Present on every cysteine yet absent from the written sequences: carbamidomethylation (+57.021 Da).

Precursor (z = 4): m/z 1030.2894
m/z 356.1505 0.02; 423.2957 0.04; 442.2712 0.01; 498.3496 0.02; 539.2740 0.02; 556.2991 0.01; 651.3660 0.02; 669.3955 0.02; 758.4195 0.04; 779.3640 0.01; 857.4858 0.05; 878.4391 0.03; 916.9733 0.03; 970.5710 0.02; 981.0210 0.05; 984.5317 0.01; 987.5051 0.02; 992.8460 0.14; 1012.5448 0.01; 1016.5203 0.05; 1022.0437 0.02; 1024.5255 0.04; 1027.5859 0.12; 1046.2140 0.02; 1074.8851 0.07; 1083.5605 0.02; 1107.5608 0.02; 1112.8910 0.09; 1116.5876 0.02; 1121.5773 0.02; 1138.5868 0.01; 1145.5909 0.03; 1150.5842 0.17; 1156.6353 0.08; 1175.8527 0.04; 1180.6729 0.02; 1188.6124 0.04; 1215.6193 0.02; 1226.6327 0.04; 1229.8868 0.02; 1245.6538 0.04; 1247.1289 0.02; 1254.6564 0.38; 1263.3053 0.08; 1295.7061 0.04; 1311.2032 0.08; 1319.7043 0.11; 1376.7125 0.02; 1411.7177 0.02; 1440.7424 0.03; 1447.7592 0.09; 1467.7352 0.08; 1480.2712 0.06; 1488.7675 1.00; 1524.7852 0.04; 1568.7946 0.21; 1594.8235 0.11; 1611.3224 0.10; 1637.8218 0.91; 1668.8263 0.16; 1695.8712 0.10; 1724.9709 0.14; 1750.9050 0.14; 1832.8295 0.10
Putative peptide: TLVQNLLDSSAPEELPNHLTLHTFQYEGLVNQIIDR, probability 99%
Mods: none; Backbone bonds with an ion: 19 of 35; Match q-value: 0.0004; Source protein: Small ribosomal subunit protein uS4c (rps4, P56799); Protein positions: 146-181; Protein's organism: Arabidopsis thaliana; Observed mass: 4117.128 Da
Matched peaks: 758.4195: y6 | 857.4858: y7 | 970.5710: y8 | 1027.5859: y9 | 1156.6353: y10 | 1319.7043: y11 | 1447.7592: y12 | 1594.8235: y13 | 1695.8712: y14 | 916.9733: y15²⁺ | 1254.6564: y21²⁺ | 1311.2032: y22²⁺ | 1488.7675: y25²⁺ | 992.8460: y25³⁺ | 1016.5203: y26³⁺ | 1611.3224: y28²⁺ | 1668.8263: y29²⁺ | 1112.8910: y29³⁺ | 1150.5842: y30³⁺ | 442.2712: b4 | 669.3955: b6 | 984.5317: b9 | 1245.6538: y21-H2O²⁺ | 1480.2712: y25-NH3²⁺

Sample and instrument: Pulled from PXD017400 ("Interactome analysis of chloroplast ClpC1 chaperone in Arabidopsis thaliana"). Sample source (organism): Arabidopsis thaliana. Experimental condition: material: rosette leaf, StrepTactin affinity eluate. The protease used was trypsin. Note that the instrument was Q Exactive.